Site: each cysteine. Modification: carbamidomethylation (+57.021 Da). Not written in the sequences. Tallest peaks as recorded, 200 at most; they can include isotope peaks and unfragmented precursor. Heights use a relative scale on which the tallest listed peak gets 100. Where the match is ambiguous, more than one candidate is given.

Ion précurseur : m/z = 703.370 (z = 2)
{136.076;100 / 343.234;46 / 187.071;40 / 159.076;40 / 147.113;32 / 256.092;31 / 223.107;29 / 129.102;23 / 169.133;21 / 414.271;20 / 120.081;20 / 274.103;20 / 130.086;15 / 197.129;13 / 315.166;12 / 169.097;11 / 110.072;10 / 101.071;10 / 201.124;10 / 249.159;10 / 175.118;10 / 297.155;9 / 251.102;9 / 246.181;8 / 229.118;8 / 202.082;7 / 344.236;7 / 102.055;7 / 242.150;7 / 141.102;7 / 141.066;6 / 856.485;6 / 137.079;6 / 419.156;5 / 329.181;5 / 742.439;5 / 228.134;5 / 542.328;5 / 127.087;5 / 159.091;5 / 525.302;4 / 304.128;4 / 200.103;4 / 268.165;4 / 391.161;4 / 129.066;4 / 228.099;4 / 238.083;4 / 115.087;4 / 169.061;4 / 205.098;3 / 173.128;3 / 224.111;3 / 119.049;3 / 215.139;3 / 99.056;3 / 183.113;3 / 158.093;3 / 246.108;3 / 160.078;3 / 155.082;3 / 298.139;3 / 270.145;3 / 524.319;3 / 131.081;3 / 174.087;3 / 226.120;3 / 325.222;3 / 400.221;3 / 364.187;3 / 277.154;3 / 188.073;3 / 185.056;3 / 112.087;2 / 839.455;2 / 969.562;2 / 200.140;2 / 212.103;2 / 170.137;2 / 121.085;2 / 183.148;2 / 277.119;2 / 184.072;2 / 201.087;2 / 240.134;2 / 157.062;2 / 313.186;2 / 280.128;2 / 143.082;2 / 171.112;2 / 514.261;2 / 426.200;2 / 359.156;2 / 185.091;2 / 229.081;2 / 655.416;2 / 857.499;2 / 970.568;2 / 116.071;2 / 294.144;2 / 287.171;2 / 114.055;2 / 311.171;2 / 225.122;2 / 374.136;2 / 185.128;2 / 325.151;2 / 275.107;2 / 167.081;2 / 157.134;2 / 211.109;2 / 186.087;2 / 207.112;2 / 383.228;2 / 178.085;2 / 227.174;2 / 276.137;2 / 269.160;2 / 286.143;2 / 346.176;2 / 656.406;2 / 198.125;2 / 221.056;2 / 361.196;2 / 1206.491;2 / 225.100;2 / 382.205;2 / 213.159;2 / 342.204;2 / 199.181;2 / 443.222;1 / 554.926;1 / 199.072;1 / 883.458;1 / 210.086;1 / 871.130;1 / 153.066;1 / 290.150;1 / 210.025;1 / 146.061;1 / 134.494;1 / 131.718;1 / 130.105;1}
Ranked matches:
1) DASYLNSLQAPVK - 99%
Modified residues: none
Formula: C62H100N16O21
Theoretical neutral mass: 1404.7249 Da
Matched intensity: 74%
Bonds covered: 11 of 12
Precursor neutral mass: 1404.725 Da
Marked peaks: y1 at 147.113, y2 at 246.181, y3 at 343.234, y4 at 414.271, y5 at 542.328, y6 at 655.416, y7 at 742.439, y8 at 856.485, y9 at 969.562, b2 at 187.071, b3 at 274.103, y1-H2O at 129.102, y1-NH3 at 130.086, y3-H2O at 325.222, y5-NH3 at 525.302, y8-NH3 at 839.455, b2-H2O at 169.061, b3-H2O at 256.092, b4-H2O at 419.156, a2 at 159.076, a3 at 246.108, internal AP-CO at 141.102, internal AP at 169.097, internal PV-CO at 169.133, internal SL-CO at 173.128, internal NS-CO at 174.087, internal SL-H2O at 183.113, internal NS-H2O at 184.072, internal PV at 197.129, internal QA at 200.103, internal LN-CO at 200.140, internal SL at 201.124, internal NS at 202.082, internal SY-CO at 223.107, internal LN at 228.134, internal LQ at 242.150, internal YL-CO at 249.159, internal SY at 251.102, internal APV at 268.165, internal YL at 277.154, internal QAP at 297.155, internal SLQ-H2O at 311.171, internal LQA at 313.186, internal LNS at 315.166, internal SLQ at 329.181, internal SYL-H2O at 346.176, internal SYL at 364.187, internal SLQA at 400.221, internal NSLQ at 443.222, immonium Q at 101.071, immonium Y at 136.076, y1-H2O 13C at 130.105, immonium Y 13C at 137.079, a2 13C at 160.078, internal PV-CO 13C at 170.137, b2 13C at 188.073, internal SY-CO 13C at 224.111, b3 13C at 275.107, y3 13C at 344.236, y9 13C at 970.568

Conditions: Peptides were generated by digestion with trypsin. Fragmentation by HCD.